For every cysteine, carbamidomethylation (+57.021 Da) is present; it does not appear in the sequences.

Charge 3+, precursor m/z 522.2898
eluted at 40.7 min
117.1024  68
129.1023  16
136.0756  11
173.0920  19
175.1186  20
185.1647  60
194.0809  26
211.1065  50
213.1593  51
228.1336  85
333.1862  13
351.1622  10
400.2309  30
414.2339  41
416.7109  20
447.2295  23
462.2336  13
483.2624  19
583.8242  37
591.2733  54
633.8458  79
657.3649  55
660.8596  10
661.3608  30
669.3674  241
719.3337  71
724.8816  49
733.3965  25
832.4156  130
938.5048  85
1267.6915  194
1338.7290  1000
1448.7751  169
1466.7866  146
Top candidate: VQATARPPSPLNTGR
Chance of being right: 99%
PTMs: none | Formula: C66H113N23O21 | Monoisotopic mass: 1563.8481 Da | Bond coverage: 8 of 14 | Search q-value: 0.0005 | Neutral mass: 1563.848 Da | Residues the ladder does not order: T4-R6, P7-S9, P10-L11, T13-G14
Matched peaks:
y13 2+ 669.37
y14-NH3 1448.78
y9 938.50
b2 228.13
y12 2+ 633.85
y6 657.36
b2-NH3 211.11
y14-NH3 2+ 724.88
internal ATAR 400.23
y14 2+ 733.40
y4 447.23
y1 175.12
y3 333.19
y13-NH3 2+ 660.86

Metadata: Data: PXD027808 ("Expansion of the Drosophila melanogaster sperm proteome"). Sample: Drosophila melanogaster. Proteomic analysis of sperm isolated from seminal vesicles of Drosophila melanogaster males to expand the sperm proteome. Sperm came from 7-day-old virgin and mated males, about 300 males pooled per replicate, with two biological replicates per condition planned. The sample: strain: w1118; material: sperm from seminal vesicles; time: 7 days old; medium: cornmeal medium. Digestion protease: trypsin. Spectrometer: Q Exactive.